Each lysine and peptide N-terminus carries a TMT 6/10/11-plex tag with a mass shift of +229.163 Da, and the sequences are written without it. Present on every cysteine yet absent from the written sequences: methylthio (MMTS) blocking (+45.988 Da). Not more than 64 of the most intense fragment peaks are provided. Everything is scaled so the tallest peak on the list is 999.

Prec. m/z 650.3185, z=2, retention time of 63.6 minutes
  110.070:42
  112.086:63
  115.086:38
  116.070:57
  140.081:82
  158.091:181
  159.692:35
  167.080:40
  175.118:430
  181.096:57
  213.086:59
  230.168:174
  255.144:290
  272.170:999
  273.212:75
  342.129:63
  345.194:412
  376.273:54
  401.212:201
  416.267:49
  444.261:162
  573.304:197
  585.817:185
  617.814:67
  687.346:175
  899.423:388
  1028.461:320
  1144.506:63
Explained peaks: y1 +R 175.118, y2 +P 272.170, y3 +E 401.212, b1 +D 345.194, b2 +V 444.261, b3 +E 573.304, b4 +N 687.346, b6 +PD 899.423, b7 +E 1028.461, y1-NH3 158.091, y2-NH3 255.144, a2 416.267, internal PD 213.086, internal PDE 342.129, immonium R-NH3 112.086, intact tag 230.168
Best match: DVENPDEPR
Conf.: 99%
Close rivals: none in contention
Elemental formula: C51[13C]4H87N14[15N]O21
Calculated monoisotopic mass: 1298.6305 Da
Precursor error: -6.2 ppm
Intensity explained: 84%
Cleavages seen: 7 of 8
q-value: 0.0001
Order taken from the database: P5-D6

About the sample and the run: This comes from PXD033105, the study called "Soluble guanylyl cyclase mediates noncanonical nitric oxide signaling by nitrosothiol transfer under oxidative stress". The study's record names Mus musculus and Rattus norvegicus. The digestion used trypsin. Source instrument: Q Exactive HF.